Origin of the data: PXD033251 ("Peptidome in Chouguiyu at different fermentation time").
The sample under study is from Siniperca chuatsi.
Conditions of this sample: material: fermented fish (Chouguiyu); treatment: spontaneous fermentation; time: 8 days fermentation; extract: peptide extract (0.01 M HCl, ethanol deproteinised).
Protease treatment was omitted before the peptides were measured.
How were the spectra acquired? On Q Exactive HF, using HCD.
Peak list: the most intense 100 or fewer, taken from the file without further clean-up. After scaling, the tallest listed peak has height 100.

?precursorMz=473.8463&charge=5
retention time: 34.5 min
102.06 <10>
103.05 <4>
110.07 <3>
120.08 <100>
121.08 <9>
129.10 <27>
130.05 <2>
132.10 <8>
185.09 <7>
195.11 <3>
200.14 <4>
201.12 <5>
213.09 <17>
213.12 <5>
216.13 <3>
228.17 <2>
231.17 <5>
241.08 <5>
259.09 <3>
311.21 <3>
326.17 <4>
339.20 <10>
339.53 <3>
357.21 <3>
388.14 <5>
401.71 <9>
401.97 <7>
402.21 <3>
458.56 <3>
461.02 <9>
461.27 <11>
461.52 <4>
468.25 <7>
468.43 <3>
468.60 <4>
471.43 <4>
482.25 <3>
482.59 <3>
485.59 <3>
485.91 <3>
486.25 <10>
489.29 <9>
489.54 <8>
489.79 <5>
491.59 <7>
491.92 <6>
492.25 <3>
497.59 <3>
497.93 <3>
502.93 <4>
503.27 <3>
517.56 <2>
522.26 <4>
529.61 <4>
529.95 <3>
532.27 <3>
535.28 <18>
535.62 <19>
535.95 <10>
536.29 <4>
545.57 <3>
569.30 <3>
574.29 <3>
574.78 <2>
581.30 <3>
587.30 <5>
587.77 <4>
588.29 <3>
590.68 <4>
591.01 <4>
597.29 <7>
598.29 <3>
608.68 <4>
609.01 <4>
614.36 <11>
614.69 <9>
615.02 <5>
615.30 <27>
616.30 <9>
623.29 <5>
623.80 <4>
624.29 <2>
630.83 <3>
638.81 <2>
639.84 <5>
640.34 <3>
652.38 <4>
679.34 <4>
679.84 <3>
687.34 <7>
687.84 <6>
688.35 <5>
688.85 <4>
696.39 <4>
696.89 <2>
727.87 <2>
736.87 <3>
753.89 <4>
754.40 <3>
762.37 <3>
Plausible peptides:
* KVEEEFPDLSKHNNHMAKVL (99%)
Mods: none
Elemental formula: C104H165N29O32S
Monoisotopic mass: 2364.1896 Da
Share of listed intensity explained: 54%
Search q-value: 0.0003
Precursor neutral mass: 2364.195 Da
Stretches of unproven order: K1-V2, S10-K11, H12-K18
Explained peaks:
m/z 120.08: F immonium
m/z 615.30: b5
m/z 535.62: y14+++ 13C
m/z 535.28: y14+++
m/z 213.09: int. PD
m/z 102.06: E immonium
m/z 535.95: y14+++ 13C2
m/z 339.20: b3-H2O
m/z 486.25: b4
m/z 121.08: F immonium 13C
m/z 616.30: b5 13C
m/z 132.10: y1
m/z 185.09: int. PD-CO
m/z 597.29: b5-H2O
m/z 388.14: int. EEE
m/z 231.17: y2
m/z 201.12: int. LS
m/z 639.84: y11++
m/z 587.30: a5
m/z 241.08: int. EE-H2O
m/z 753.89: y13++
m/z 536.29: y14+++ 13C3
m/z 326.17: int. PDL
m/z 696.39: y12++
m/z 502.93: y13+++
m/z 200.14: int. AK
m/z 259.09: int. EE
m/z 357.21: b3
m/z 630.83: y11-H2O++
m/z 503.27: y13+++ 13C
m/z 762.37: b6
m/z 110.07: H immonium
m/z 598.29: b5-H2O 13C
m/z 754.40: y13++ 13C
m/z 216.13: int. SK
m/z 532.27: y9++
m/z 640.34: y11++ 13C
m/z 696.89: y12++ 13C
m/z 228.17: b2